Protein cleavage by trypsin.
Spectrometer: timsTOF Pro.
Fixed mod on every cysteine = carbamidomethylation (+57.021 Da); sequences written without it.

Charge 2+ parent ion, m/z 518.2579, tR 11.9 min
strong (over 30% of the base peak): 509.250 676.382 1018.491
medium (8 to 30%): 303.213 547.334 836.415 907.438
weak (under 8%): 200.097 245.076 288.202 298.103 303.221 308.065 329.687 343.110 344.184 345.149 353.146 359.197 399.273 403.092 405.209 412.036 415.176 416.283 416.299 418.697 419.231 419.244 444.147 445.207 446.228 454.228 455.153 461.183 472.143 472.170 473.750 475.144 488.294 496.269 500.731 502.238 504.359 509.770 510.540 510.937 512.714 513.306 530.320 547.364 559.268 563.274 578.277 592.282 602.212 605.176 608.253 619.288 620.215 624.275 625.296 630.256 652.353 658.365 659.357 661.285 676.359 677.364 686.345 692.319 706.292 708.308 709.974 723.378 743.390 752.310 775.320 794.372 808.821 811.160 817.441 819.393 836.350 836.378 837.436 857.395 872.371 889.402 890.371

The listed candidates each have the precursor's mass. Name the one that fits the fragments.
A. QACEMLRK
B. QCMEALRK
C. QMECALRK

Option: A; peptide: QACEMLRK.

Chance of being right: 0.99
Annotation: 303.213 y2+; 416.299 y3+; 547.334 y4+; 676.382 y5+; 836.415 y6+; 907.438 y7+; 454.228 y7++; 620.215 b5+; 889.402 b7+; 445.207 b7++; 399.273 y3-NH3+; 530.320 y4-NH3+; 658.365 y5-H2O+; 659.357 y5-NH3+; 329.687 y5-H2O++; 819.393 y6-NH3+; 343.110 b3-NH3+; 472.143 b4-NH3+; 602.212 b5-H2O+; 872.371 b7-NH3+; 509.250 p-H2O++